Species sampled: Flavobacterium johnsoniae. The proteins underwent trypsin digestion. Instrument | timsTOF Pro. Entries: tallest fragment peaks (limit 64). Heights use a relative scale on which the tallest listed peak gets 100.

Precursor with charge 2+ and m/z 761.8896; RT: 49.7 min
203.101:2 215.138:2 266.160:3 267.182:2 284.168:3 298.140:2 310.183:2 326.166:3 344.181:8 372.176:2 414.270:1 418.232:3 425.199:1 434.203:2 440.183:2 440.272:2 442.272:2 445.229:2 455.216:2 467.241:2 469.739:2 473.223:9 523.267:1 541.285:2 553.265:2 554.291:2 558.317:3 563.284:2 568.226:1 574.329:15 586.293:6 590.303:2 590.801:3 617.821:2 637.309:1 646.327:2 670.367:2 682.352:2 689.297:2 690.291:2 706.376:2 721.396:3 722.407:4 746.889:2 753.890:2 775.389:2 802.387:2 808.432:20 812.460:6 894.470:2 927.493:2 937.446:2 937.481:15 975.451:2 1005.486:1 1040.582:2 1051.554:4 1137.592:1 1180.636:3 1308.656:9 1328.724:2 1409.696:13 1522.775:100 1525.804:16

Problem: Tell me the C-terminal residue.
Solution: Arginine, symbol R.

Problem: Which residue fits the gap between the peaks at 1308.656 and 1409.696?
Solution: The peaks are 101.040 apart, matching threonine (T) with residue mass 101.048.

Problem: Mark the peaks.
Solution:
574.329 → y5
721.396 → y6 +F
808.432 → y7 +S
937.481 → y8 +E
590.303 → y10^2+ +EL
1308.656 → y11 +E
1409.696 → y12 +T
215.138 → b2 +LT
344.181 → b3 +E
473.223 → b4 +E
802.387 → b7 +LES
326.166 → b3-H2O
455.216 → b4-H2O
445.229 → a4
1522.775 → precursor
372.176 → int EEL
590.801 → y10^2+ iso1

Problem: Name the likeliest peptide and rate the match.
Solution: LTEELESFGVKDR
Probability correct: 99%

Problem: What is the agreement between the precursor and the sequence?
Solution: Expected m/z 761.8910; deviation -1.9 ppm.

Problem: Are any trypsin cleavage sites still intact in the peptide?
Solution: 1, C-terminal to K11.

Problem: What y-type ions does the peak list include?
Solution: y5, y6, y7, y8, y10, y11 and y12.